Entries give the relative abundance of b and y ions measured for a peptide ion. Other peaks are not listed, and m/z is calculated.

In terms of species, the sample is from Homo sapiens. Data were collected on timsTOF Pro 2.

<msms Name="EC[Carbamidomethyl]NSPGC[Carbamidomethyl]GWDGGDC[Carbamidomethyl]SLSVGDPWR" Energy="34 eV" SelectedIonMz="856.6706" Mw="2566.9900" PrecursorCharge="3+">
<productMz>229.629 404.123 408.704 458.251 491.155 573.278 588.208 588.777 630.299 645.230 703.312 729.368 805.260 816.400 853.865 862.282 929.484 1016.516 1039.428 1048.361 1163.388 1405.616</productMz>
<relInt>999 782 378 521 643 460 469 839 795 625 842 647 743 625 608 539 382 330 491 130 547 200</relInt>
<assignment>"y_3++" "b_3" "y_7++" "y_3" "b_4" "y_4" "b_5" "y_10++" "y_5" "b_6" "y_13++" "y_6" "b_7" "y_7" "y_15++" "b_8" "y_8" "y_9" "y_19++" "b_9" "b_10" "y_13"</assignment>
</msms>

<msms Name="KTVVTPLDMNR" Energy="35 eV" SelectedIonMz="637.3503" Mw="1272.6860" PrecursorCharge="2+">
<productMz>420.202 428.287 529.334 745.366 846.414 945.482 1044.551 1145.598</productMz>
<relInt>599 512 634 678 994 999 512 473</relInt>
<assignment>"y_3" "b_4" "b_5" "y_6" "y_7" "y_8" "y_9" "y_10"</assignment>
</msms>

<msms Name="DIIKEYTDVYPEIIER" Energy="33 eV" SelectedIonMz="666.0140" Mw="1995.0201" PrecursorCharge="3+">
<productMz>378.716 417.246 489.743 599.340 659.372 756.425 919.488 978.478 1077.546 1240.610</productMz>
<relInt>680 999 933 736 702 955 549 736 587 790</relInt>
<assignment>"y_6++" "y_3" "b_8++" "b_5" "y_5" "y_6" "y_7" "b_8" "b_9" "b_10"</assignment>
</msms>

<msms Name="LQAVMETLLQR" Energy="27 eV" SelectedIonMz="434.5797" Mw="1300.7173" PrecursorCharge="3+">
<productMz>242.150 313.187 412.255 416.262 529.346 630.393 672.339 759.436 890.476</productMz>
<relInt>883 827 999 974 807 585 596 540 353</relInt>
<assignment>"b_2" "b_3" "b_4" "y_3" "y_4" "y_5" "b_6" "y_6" "y_7"</assignment>
</msms>